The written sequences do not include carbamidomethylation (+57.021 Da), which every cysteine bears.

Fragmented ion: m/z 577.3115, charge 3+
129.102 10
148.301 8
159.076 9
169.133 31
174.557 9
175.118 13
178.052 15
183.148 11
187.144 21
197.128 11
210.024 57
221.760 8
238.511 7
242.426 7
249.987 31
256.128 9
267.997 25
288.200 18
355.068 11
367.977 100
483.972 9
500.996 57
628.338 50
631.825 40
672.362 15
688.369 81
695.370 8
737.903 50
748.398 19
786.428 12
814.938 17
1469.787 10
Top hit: TGPVLSYRLDPNELR [firm, 99%]
Mods: none
Elemental formula: C76H124N22O24
Calculated monoisotopic mass: 1728.9159 Da
Mass error: -1.9 ppm
Matched intensity: 38%
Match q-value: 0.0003
Precursor neutral mass: 1728.913 Da
Order taken from the database: S6-D10, P11-E13
Peak assignments:
175.118	y1
288.200	y2
628.338	y5
631.825	y10(2+)
688.369	y11(2+)
737.903	y12(2+)
786.428	y13(2+)
814.938	y14(2+)
159.076	b2
256.128	b3

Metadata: Organisms in this study: Leishmania tarentolae and Trypanosoma cruzi cruzi. Cleaved with trypsin. Instrument | Q Exactive.